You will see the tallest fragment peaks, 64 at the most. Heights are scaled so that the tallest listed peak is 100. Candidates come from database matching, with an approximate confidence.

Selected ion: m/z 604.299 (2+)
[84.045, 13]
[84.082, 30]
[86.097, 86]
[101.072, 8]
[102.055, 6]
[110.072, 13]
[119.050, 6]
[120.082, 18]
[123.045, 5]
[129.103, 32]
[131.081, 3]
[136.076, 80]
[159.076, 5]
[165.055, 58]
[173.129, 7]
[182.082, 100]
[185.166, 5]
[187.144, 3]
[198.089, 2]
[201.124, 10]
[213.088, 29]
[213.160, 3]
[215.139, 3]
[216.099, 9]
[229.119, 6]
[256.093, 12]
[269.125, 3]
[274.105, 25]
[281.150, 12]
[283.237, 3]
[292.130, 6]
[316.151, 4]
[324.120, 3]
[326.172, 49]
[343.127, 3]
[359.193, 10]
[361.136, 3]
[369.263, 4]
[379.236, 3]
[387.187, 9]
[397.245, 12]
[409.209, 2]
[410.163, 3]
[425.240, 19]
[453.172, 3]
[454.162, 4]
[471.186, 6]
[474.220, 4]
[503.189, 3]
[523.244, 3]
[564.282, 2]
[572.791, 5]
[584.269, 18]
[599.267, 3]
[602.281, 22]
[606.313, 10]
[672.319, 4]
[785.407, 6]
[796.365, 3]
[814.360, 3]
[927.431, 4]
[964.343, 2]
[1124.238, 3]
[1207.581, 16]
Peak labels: y1 at 182.082; immonium L/I at 86.097; immonium Y at 136.076; internal-PDL at 326.172; internal-PD at 213.088; b3 at 274.105; b6 at 602.281; internal-PDLV at 425.240; b6-H2O at 584.269; prec at 1207.581; immonium Q-NH3 at 84.045; b3-H2O at 256.093; y2 at 281.150; internal-LS at 201.124; a4 at 359.193; y5 at 606.313; b4 at 387.187; internal-SQ at 216.099; immonium Q at 101.072; internal-LS-CO at 173.129; internal-DL at 229.119; internal-LV-CO at 185.166; b2 at 159.076; b9 at 927.431; b5 at 474.220; internal-SDL at 316.151; b8 at 814.360; internal-LV at 213.160; a2 at 131.081; internal-SQ-H2O at 198.089
Sequences that fit:
1) ASDLSQPDLVY (99%)
Modified residues: none | Calculated mass: 1206.5768 Da | Share of listed intensity explained: 69% | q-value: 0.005 | Protein: Proteasome adapter and scaffold protein ECM29 (ECPAS, Q5VYK3) | Precursor neutral mass: 1206.583 Da

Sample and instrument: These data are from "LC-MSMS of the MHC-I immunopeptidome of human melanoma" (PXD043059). Taxonomy: Homo sapiens. Enzyme: none (no digestion step). Analysis was carried out on orbitrap.